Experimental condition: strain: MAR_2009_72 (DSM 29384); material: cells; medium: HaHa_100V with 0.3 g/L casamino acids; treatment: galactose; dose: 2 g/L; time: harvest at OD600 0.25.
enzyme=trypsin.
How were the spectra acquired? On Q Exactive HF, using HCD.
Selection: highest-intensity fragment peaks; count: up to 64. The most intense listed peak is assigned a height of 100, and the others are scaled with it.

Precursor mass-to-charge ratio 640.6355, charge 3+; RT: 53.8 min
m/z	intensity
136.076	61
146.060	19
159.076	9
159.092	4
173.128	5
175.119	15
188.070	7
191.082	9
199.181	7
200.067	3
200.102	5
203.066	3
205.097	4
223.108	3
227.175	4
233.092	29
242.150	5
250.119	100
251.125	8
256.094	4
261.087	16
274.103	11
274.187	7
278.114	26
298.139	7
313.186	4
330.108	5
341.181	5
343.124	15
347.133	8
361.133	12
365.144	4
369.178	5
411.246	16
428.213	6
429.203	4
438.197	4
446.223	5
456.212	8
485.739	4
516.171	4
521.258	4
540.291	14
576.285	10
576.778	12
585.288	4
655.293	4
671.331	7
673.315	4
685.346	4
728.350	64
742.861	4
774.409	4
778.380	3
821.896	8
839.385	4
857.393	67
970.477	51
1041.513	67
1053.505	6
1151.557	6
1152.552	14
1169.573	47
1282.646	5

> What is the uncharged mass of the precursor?
Neutral mass: 1918.885 Da; formula: (m/z − 1.00728) × 3.

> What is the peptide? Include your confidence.
* NYSADSIQALEGMEHVR: 99%

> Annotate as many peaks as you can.
* 175.119 = y_1
* 274.187 = y_2
* 411.246 = y_3
* 540.291 = y_4
* 671.331 = y_5
* 728.350 = y_6
* 857.393 = y_7
* 429.203 = y_7++
* 970.477 = y_8
* 485.739 = y_8++
* 1041.513 = y_9
* 521.258 = y_9++
* 1169.573 = y_10
* 585.288 = y_10++
* 1282.646 = y_11
* 685.346 = y_12++
* 742.861 = y_13++
* 778.380 = y_14++
* 821.896 = y_15++
* 278.114 = b_2
* 365.144 = b_3
* 839.385 = y_7-H2O
* 1151.557 = y_10-H2O
* 1152.552 = y_10-NH3
* 576.285 = y_10-H2O++
* 576.778 = y_10-NH3++
* 261.087 = b_2-NH3
* 347.133 = b_3-H2O
* 250.119 = a_2
* 159.076 = internal SA
* 200.102 = internal QA
* 203.066 = internal DS
* 242.150 = internal IQ
* 256.094 = internal SAD-H2O
* 274.103 = internal SAD
* 313.186 = internal IQA
* 361.133 = internal SADS
* 136.076 = Y immonium

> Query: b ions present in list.
b2 and b3.